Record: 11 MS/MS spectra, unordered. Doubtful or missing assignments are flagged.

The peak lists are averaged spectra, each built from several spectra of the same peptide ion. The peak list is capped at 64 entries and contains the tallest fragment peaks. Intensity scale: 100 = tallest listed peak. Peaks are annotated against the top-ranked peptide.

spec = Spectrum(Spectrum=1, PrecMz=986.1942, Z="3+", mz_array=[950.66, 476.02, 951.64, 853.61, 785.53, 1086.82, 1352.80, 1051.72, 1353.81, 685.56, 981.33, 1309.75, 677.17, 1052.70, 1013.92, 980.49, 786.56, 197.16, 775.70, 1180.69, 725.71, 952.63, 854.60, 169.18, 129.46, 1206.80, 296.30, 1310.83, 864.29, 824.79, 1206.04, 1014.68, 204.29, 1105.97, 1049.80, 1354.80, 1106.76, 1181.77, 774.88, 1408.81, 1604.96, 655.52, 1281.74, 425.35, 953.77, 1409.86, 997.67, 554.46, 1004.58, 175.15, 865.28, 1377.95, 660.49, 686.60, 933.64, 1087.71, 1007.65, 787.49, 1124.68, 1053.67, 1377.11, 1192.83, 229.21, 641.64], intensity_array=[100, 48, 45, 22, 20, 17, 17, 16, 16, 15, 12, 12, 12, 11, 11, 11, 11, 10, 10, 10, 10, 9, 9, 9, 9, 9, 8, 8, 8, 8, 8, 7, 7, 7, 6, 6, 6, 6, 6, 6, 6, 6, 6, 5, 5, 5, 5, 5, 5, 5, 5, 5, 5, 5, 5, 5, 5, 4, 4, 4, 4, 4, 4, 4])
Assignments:
175.15 y1
476.02 y9 2+
641.64 b11 2+
655.52 y12 2+
677.17 b12 2+
685.56 y6
686.60 y6 isotope
725.71 b13 2+
774.88 b14 2+
824.79 b15 2+
853.61 y8
854.60 y8 isotope
933.64 y9-NH3
950.66 y9
951.64 y9 isotope
980.49 precursor-H2O 3+
997.67 y19 2+
1051.72 y10
1180.69 y11
1281.74 b11
1309.75 y12
1310.83 y12 isotope
1352.80 b12
1353.81 b12 isotope
1408.81 y13
1409.86 y13 isotope
1604.96 y15
First choice: TKPLHWLSGNFAPVVEETPPAPNLSVR, probability 0.90
PTMs: none
Explained intensity: 60%
Bonds covered: 12 of 26
Residues the ladder does not order: T1-S8, G9-F11, P20-A21, P22-V26

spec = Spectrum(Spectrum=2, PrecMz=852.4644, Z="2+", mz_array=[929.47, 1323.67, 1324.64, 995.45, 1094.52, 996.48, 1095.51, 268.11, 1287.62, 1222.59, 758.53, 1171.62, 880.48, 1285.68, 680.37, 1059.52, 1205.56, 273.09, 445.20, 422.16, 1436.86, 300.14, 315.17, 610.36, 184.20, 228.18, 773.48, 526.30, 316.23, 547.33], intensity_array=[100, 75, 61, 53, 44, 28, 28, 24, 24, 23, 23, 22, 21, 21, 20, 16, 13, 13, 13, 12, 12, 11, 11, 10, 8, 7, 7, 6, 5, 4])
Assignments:
268.11 b3
315.17 y3-H2O
610.36 b6
680.37 y6
758.53 y14-H2O 2+
880.48 y8
995.45 y9
996.48 y9 isotope
1094.52 y10
1095.51 y10 isotope
1171.62 b11
1205.56 y11-NH3
1222.59 y11
1323.67 y12
1324.64 y12 isotope
1436.86 y13
First choice: VAPITQVDLSFLSEGK, probability 0.99
PTMs: none
Explained intensity: 66%
Bonds covered: 8 of 15
Residues the ladder does not order: V1-P3, L9-S10, L12-K16

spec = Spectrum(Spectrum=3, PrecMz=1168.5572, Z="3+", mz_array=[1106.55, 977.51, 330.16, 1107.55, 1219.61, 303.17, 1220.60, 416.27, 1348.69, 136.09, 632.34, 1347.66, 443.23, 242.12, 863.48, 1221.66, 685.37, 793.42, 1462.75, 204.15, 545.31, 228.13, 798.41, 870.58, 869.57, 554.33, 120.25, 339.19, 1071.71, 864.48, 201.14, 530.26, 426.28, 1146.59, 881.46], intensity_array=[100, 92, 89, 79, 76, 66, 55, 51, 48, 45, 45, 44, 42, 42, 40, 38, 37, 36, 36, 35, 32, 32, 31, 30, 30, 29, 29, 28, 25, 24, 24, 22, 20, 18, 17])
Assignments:
120.25 imm(F)
136.09 imm(Y)
228.13 y2-H2O
303.17 y3
330.16 b3
416.27 y4
426.28 b4-NH3 or b8-H2O 2+
443.23 b4
545.31 y5
554.33 b5-NH3
632.34 y6
685.37 b6
798.41 b7
863.48 y8
864.48 y8 isotope
869.57 y16 2+ or b8
977.51 y9
1106.55 y10
1219.61 y11
1220.60 y11 isotope
1347.66 y13
First choice: SEILQNLAEFQFSC[Carbamidomethyl]VLYNGALENAC[Carbamidomethyl]SELGAR, probability 0.90
PTMs: carbamidomethylation on C14 and carbamidomethylation on C25
Explained intensity: 68%
Bonds covered: 13 of 30
Residues the ladder does not order: S1-I3, Q5-N6, A8-N18, G19-A20, A24-C25, G29-R31

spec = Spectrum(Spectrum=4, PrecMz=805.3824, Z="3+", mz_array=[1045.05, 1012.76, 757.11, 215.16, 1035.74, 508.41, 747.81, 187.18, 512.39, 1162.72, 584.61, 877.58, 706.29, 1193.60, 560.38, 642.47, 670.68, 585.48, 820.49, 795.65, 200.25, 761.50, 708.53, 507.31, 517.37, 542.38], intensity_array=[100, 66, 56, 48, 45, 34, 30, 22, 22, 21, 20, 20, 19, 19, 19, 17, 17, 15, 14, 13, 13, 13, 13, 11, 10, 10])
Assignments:
187.18 a2
215.16 b2
877.58 y8
1162.72 y11
First choice: VN[Deamidated]LPNGDM[Oxidation]VGHTGDIEATVVAC[Carbamidomethyl]K, probability 0.55

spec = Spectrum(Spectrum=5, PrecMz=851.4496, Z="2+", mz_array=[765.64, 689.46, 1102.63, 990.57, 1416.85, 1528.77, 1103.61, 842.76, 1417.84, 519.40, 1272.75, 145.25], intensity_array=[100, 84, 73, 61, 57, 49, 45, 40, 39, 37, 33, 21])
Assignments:
145.25 a2
519.40 y5
689.46 y7
765.64 y15 2+
842.76 precursor-H2O 2+
1102.63 y10
1103.61 y10 isotope
1272.75 y12
1416.85 y14
1417.84 y14 isotope
First choice: TAIGSGLIYHGISEGAR, probability 0.90
PTMs: none
Explained intensity: 83%
Bonds covered: 6 of 16
Residues the ladder does not order: T1-A2, G4-S5, G6-L7, I8-H10, G11-I12, S13-R17

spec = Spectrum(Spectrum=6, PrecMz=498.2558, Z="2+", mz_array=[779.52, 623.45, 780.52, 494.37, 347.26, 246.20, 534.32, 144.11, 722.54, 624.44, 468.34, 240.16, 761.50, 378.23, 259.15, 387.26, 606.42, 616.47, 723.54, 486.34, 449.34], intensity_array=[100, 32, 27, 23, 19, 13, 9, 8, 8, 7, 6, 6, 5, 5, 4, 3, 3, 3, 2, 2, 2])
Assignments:
246.20 a3 or y2
347.26 y3
494.37 y4
606.42 y5-NH3
623.45 y5
624.44 y5 isotope
722.54 y6
723.54 y6 isotope
761.50 y7-H2O
779.52 y7
780.52 y7 isotope
First choice: SEGVEFTVK, probability 0.99
PTMs: none
Explained intensity: 83%
Bonds covered: 5 of 8
Residues the ladder does not order: S1-E2, T7-K9

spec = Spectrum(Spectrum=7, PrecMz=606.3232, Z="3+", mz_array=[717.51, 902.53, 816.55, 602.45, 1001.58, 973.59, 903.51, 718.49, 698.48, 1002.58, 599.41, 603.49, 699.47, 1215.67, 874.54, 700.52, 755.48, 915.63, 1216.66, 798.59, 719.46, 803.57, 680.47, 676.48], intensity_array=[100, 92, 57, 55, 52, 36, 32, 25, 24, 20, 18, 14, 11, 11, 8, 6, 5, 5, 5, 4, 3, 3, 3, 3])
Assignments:
599.41 b5
602.45 y5
603.49 y5 isotope
680.47 b6-H2O
698.48 b6
717.51 y6
718.49 y6 isotope
798.59 y7-H2O
816.55 y7
874.54 a8
902.53 b8
903.51 b8 isotope
915.63 y8
1001.58 b9
1002.58 b9 isotope
1215.67 b11
1216.66 b11 isotope
First choice: SERPEVFGVVDLSNLR, probability 0.90
PTMs: none
Explained intensity: 89%
Bonds covered: 6 of 15
Residues the ladder does not order: S1-E5, F7-G8, L12-R16

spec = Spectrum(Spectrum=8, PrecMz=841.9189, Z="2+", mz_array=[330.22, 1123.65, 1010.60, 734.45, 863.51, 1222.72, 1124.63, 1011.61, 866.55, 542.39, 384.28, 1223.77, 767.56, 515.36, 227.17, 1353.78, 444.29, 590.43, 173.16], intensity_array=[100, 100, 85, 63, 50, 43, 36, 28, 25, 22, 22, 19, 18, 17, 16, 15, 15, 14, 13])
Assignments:
330.22 b3
444.29 y4-H2O or b4-NH3
542.39 b5-H2O
590.43 y5
734.45 y7
863.51 y8
1010.60 y9
1011.61 y9 isotope
1123.65 y10
1124.63 y10 isotope
1222.72 y11
1223.77 y11 isotope
1353.78 y12
First choice: TDLMVLFEGSQEVSK, probability 0.99
PTMs: none
Explained intensity: 84%
Bonds covered: 7 of 14
Residues the ladder does not order: T1-L3, G9-S10, Q11-K15

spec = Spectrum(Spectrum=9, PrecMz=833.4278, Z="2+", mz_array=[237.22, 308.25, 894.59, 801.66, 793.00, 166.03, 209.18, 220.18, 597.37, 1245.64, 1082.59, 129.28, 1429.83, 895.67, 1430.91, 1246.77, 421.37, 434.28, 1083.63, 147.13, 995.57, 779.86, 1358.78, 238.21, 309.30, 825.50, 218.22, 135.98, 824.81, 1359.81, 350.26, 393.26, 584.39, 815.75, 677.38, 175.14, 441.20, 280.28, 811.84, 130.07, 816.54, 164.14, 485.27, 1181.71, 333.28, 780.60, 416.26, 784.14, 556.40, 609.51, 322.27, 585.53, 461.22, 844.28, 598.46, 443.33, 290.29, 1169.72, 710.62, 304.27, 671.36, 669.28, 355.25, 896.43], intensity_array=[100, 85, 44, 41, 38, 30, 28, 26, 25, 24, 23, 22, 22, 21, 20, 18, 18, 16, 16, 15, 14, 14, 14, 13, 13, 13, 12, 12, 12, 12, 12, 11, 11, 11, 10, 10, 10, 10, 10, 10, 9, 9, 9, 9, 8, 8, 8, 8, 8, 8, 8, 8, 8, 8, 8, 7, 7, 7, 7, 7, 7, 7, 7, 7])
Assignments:
147.13 y1
209.18 a2
218.22 y2
220.18 b2-NH3
237.22 b2
280.28 a3
290.29 b3-H2O
308.25 b3
333.28 y3
393.26 a4
416.26 y4-H2O
421.37 b4
434.28 y4
556.40 a5
584.39 b5
597.37 y5
598.46 y5 isotope
671.36 b6
710.62 y6
784.14 y14 2+
824.81 precursor-H2O 2+
894.59 y8
895.67 y8 isotope
995.57 y9
1082.59 y10
1083.63 y10 isotope
1245.64 y11
1246.77 y11 isotope
1358.78 y12
1359.81 y12 isotope
1429.83 y13
1430.91 y13 isotope
First choice: VHALYSTPSIYTDAK, probability 0.99
PTMs: none
Explained intensity: 63%
Bonds covered: 13 of 14
Residues the ladder does not order: P8-S9

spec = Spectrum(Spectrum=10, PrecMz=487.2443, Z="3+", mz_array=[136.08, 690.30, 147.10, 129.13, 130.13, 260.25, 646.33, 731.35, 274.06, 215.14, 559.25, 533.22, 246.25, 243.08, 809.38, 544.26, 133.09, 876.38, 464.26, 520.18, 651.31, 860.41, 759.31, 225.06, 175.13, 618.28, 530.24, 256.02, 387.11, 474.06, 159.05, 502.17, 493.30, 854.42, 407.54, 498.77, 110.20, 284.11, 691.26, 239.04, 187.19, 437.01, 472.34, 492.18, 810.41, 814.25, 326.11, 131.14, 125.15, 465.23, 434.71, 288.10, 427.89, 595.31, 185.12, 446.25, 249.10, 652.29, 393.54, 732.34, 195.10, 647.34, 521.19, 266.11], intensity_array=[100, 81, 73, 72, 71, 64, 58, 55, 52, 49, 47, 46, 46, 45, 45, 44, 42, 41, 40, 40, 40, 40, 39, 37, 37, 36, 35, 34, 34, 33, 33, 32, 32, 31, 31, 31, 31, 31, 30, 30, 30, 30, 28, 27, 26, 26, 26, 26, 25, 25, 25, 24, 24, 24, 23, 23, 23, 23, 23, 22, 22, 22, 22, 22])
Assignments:
136.08 imm(Y)
147.10 y1
159.05 b2
187.19 y3 2+
260.25 y2
326.11 b6 2+
407.54 b7 2+
434.71 y10 3+
464.26 b8 2+
492.18 a5
502.17 b5-H2O
520.18 b5
533.22 y4
544.26 b9 2+
646.33 y5
647.34 y5 isotope
651.31 y10 2+ or b6
809.38 y6
810.41 y6 isotope
814.25 b7
First choice: TGHSHMYLC[Carbamidomethyl]ILK, probability 0.99
PTMs: carbamidomethylation on C9
Explained intensity: 35%
Bonds covered: 8 of 11
Residues the ladder does not order: T1-G2, H3-H5

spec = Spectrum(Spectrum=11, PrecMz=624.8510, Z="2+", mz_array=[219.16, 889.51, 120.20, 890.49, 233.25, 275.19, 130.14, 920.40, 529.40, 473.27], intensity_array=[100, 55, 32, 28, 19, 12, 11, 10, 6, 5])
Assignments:
120.20 imm(F)
130.14 y1-NH3
219.16 a2
275.19 y2
529.40 y5-NH3
889.51 y9
890.49 y9 isotope
First choice: VFLAGTNSALQK, probability 0.60

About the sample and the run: The sample was sourced from Zea mays. Spectra were acquired by HCD fragmentation. Low-resolution MS/MS; allow 0.5 m/z on fragment masses.